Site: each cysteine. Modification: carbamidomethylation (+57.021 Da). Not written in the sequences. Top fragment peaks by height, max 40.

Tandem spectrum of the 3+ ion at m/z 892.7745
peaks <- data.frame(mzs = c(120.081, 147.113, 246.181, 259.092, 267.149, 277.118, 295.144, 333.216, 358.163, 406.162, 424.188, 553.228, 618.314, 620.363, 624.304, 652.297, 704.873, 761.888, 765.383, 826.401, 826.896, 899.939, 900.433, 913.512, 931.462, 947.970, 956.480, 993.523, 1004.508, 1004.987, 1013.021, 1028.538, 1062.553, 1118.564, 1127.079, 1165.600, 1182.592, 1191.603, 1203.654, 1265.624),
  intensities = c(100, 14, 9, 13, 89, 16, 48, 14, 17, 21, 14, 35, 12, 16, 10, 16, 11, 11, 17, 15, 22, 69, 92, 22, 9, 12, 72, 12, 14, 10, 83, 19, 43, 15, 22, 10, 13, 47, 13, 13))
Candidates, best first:
1) FFEEVLLFEDELHDHGVSSLSVK (0.90)
Elemental formula: C123H182N28O39
Theoretical neutral mass: 2675.3119 Da
Error: -3.8 ppm
Share of listed intensity explained: 94%
Backbone bonds with an ion: 15 of 22
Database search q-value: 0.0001
Protein match: TIP41-like protein (Tiprl, Q8BH58)
Species: Mus musculus
Observed mass: 2675.302 Da
Order not fixed by the main ion series: D10-L12, H15-V17, S18-L20
Assignments: 147.11 -> y1, 246.18 -> y2, 333.22 -> y3, 620.36 -> y6, 913.51 -> y9, 1028.54 -> y10, 1165.60 -> y11, 761.89 -> y14^2, 826.40 -> y15^2, 899.94 -> y16^2, 956.48 -> y17^2, 1013.02 -> y18^2, 1062.55 -> y19^2, 1127.08 -> y20^2, 1191.60 -> y21^2, 295.14 -> b2, 424.19 -> b3, 553.23 -> b4, 652.30 -> b5, 765.38 -> b6, 1265.62 -> b22^2, 947.97 -> y17-17^2, 1004.51 -> y18-17^2, 1118.56 -> y20-17^2, 1182.59 -> y21-18^2, 267.15 -> a2, 624.30 -> a5, 259.09 -> int(EE), 277.12 -> int(FE), 358.16 -> int(EEV), 406.16 -> int(FEE), 120.08 -> Imm-F, 826.90 -> y15^2 isotope, 900.43 -> y16^2 isotope

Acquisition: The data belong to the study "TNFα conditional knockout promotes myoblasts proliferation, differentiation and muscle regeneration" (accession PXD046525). Species sampled: Mus musculus. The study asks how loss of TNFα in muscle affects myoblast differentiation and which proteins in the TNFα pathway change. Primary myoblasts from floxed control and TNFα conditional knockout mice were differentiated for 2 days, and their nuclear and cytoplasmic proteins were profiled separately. The sample: material: primary myoblasts; genotype: floxed control (Tnf flox); time: 2 days differentiation; extract: cytoplasmic protein fraction. Digestion: trypsin. Recorded with HCD fragmentation (instrument: Orbitrap Exploris 480).